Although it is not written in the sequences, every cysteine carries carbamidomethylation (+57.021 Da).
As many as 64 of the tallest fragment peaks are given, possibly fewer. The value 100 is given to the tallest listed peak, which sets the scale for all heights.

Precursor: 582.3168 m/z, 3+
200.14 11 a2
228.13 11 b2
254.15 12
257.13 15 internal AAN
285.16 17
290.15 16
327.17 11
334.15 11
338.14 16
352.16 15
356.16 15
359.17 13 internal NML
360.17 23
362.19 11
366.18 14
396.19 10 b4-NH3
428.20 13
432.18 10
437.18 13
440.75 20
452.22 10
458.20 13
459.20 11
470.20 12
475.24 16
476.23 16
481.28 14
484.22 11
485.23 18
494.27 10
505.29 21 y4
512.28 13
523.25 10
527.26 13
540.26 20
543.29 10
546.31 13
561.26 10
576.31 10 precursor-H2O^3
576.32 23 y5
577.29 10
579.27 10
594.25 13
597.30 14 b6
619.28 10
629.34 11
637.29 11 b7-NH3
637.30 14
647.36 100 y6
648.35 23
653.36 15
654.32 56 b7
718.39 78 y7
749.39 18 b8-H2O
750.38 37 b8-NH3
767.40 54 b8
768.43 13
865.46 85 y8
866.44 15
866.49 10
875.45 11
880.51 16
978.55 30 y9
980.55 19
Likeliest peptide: NIANPSGILFAAANMLK
Probability correct: 0.99
Error: -3.2 ppm; Bonds covered: 9 of 16; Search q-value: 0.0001; Measured neutral mass: 1743.929 Da

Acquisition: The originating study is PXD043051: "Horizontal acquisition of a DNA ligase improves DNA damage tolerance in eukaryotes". Taxon: Adineta vaga. Sample conditions: material: whole animal soluble protein extract. Digestion was done with trypsin. What were the spectra measured on? timsTOF Pro.